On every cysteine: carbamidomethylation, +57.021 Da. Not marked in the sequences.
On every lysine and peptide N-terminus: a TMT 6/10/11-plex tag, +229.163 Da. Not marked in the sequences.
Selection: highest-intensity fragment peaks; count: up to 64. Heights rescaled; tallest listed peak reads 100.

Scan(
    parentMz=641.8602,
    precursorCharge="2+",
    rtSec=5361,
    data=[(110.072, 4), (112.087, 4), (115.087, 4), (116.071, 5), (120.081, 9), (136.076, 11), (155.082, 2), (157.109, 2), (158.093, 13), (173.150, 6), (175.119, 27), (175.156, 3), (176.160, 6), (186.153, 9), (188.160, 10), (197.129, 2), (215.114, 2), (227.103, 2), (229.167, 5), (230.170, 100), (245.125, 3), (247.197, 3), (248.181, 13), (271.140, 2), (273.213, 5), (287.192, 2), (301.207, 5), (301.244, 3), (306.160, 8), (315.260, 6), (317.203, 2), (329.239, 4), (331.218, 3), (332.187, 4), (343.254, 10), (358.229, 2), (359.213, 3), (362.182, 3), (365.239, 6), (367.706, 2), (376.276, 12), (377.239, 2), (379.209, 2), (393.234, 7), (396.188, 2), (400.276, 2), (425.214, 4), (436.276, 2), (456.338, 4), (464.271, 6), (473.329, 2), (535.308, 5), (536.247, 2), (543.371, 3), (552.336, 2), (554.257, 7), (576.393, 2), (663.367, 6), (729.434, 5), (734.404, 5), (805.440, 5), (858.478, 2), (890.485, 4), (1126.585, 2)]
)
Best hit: YAAQAAVFGR
P(correct): 99%
Modified residues: only the fixed ones | Calculated mass: 1281.7033 Da | Explained intensity: 54% | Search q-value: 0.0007 | Source protein: Ubiquitin-activating enzyme E1 C-terminal domain-containing protein (EMIHUDRAFT_425780, R1E3F1) | Position in protein: 433-442 | Measured neutral mass: 1281.706 Da
What each peak is:
| m/z | ion |
|---|---|
| 230.170 | tag ion |
| 175.119 | y1 |
| 158.093 | y1-NH3 |
| 136.076 | imm Y |
| 120.081 | imm F |
| 393.234 | b1 |
| 663.367 | b4 |
| 464.271 | b2 |
| 365.239 | a1 |
| 805.440 | b6 |
| 734.404 | b5 |
| 535.308 | b3 |
| 112.087 | imm R-NH3 |
| 890.485 | y9 |
| 362.182 | y3-NH3 |
| 215.114 | y2-NH3 |
| 271.140 | int. AAQ |
| 379.209 | y3 |
| 436.276 | a2 |
| 157.109 | y1-H2O |

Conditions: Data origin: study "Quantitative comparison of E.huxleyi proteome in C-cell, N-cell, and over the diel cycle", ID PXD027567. The sample analysed here came from Emiliania huxleyi. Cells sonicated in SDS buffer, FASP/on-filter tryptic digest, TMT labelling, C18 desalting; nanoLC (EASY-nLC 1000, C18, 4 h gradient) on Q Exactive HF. Peptides were generated by digestion with trypsin. Spectra were recorded on Q Exactive HF using HCD fragmentation.